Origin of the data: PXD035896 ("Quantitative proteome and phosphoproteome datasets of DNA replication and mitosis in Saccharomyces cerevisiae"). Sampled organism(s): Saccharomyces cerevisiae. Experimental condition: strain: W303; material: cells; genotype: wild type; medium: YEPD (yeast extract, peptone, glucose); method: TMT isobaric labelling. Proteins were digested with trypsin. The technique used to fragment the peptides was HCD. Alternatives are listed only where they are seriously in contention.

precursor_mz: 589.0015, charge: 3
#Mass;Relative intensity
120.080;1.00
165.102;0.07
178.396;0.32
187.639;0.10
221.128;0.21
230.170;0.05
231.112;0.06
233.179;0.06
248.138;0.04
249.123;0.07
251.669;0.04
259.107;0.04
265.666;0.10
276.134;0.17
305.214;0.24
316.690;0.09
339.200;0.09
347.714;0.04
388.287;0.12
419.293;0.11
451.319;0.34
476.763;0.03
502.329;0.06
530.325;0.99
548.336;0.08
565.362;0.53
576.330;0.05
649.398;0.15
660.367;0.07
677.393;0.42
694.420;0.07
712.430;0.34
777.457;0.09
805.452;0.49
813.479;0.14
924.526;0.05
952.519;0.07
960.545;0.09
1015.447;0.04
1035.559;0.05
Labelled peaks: Imm-F = 120.080, internal FT-CO = 221.128, internal FT-H2O = 231.112, internal QF-CO = 248.138, internal FT = 249.123, internal QF = 276.134, intact tag = 305.214, y1 = 451.319, a2 = 502.329, b2 = 530.325, y2-NH3 = 548.336, y2 = 565.362, a3 = 649.398, b3-NH3 = 660.367, b3 = 677.393, y3-H2O = 694.420, y3 = 712.430, a4 = 777.457, b4 = 805.452, y4 = 813.479, a5 = 924.526, b5 = 952.519, y5 = 960.545, b6-H2O = 1035.559
Possible peptides:
#1 [+304.2071]-PQFQFTFNK[+304.2071] (99%)
Elemental formula: C72[13C]14H127N15[15N]4O20; Precursor mass error: -1.7 ppm; Matched intensity: 81%; Backbone bonds with an ion: 7 of 8; Protein match: Carboxypeptidase Y inhibitor (TFS1, P14306); Species: Saccharomyces cerevisiae